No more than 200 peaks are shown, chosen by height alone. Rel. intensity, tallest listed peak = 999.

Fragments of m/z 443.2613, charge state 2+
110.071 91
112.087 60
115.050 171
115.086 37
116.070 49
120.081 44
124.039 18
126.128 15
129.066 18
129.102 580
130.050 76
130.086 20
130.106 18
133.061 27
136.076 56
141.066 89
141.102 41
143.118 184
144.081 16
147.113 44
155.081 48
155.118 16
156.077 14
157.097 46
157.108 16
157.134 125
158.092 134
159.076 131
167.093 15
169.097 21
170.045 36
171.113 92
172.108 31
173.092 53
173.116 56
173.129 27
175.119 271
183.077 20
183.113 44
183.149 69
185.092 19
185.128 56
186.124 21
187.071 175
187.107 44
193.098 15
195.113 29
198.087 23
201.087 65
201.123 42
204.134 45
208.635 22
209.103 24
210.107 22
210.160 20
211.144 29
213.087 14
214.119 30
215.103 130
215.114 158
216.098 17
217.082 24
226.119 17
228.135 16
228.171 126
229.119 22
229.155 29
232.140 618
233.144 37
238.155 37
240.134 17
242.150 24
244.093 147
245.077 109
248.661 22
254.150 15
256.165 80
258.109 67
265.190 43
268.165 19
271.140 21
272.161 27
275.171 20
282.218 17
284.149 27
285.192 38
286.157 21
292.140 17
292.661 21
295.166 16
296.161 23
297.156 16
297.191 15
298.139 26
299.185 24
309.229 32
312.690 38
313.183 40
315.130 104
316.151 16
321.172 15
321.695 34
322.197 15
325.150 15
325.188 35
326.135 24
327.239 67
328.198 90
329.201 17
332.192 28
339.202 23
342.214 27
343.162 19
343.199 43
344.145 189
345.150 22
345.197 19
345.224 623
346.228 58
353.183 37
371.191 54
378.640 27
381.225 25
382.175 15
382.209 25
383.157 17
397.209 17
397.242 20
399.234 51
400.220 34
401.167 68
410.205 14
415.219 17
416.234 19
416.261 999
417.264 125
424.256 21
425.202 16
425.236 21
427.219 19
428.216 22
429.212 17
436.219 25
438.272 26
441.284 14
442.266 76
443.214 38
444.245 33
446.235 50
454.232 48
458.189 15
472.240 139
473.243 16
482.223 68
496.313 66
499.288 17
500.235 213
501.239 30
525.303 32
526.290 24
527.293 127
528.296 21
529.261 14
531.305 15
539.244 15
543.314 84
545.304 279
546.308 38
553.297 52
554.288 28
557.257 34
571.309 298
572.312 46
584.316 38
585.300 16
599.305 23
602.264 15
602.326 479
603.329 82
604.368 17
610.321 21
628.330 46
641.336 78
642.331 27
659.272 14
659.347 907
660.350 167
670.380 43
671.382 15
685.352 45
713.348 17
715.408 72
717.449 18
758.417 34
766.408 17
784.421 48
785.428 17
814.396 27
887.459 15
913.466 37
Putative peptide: GLLGVNGAGK (very likely, 90%)
Calculated monoisotopic mass: 884.5080 Da
Mass error: +0.1 ppm
Explained intensity: 16%
Bonds covered: 8 of 9
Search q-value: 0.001
Precursor neutral mass: 884.508 Da
Order not fixed by the main ion series: G1-L2
Peak labels: 129.102 [y1-H2O], 602.326 [y7], 545.304 [y6], 143.118 [a2], 171.113 [b2], 603.329 [y7 M+1], 715.408 [y8], 446.235 [y5], 204.134 [y2], 147.113 [y1], 187.107 [y2-NH3], 546.308 [y6 M+1], 332.192 [y4], 186.124 [y2-H2O], 275.171 [y3], 130.086 [y1-NH3], 130.106 [y1-H2O M+1], 429.212 [y5-NH3], 585.300 [y7-NH3]

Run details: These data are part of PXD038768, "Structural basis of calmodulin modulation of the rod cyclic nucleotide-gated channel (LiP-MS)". Sample origin: Bos taurus. The sample: material: rod outer segment membranes. Protein cleavage by trypsin. Acquisition details: instrument Orbitrap Exploris 480, fragmentation HCD.